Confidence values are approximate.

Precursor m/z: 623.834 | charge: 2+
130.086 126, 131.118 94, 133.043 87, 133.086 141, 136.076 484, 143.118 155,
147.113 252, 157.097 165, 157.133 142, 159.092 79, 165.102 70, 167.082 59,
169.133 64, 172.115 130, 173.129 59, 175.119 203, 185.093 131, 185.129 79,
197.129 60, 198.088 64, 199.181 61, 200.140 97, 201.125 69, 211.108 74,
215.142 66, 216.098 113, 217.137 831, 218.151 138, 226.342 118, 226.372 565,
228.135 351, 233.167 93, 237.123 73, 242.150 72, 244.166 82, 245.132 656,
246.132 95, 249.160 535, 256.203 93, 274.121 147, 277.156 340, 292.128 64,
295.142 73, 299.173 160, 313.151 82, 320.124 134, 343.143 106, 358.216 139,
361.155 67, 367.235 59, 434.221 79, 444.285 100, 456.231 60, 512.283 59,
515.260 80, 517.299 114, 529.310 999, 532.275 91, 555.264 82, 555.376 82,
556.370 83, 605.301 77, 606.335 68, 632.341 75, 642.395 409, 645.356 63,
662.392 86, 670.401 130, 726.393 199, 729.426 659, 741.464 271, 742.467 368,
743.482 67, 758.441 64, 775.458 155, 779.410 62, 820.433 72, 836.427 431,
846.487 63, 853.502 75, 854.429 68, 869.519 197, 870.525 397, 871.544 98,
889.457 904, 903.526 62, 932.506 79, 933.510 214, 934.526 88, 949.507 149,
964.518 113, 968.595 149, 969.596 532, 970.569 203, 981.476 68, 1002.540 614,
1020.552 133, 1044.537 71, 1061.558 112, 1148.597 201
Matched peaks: y1 +R at 175.119, y5 at 529.310, y6 +I at 642.395, y7 +S at 729.426, y8 +C(+57.02) at 889.457, y9 +L at 1002.540, b2 +ML at 245.132, b3 +L at 358.216, y5-NH3 at 512.283, a2 at 217.137, int. LC(+57.02)S-H2O at 343.143, int. LC(+57.02)S at 361.155, C(cam) immonium at 133.043
Potential peptides:
1) MLLC(+57.02)SIPLSGR (prob. 99%)
Share of listed intensity explained: 32%
Backbone bonds with an ion: 6 of 10
From protein: Protein virilizer homolog (VIRMA, Q69YN4)
Species: Homo sapiens
Measured neutral mass: 1245.653 Da
Order not shown by the fragments: M1-L2, P7-G10

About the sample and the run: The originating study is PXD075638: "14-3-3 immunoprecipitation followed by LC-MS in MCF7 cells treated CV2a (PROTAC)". The biological source of the sample is Homo sapiens. Experimental condition: strain: MCF7; material: cells; extract: pan-14-3-3 immunoprecipitation. The peptides come from proteins digested with trypsin. Spectra were acquired by HCD fragmentation; the instrument was Orbitrap Exploris 480.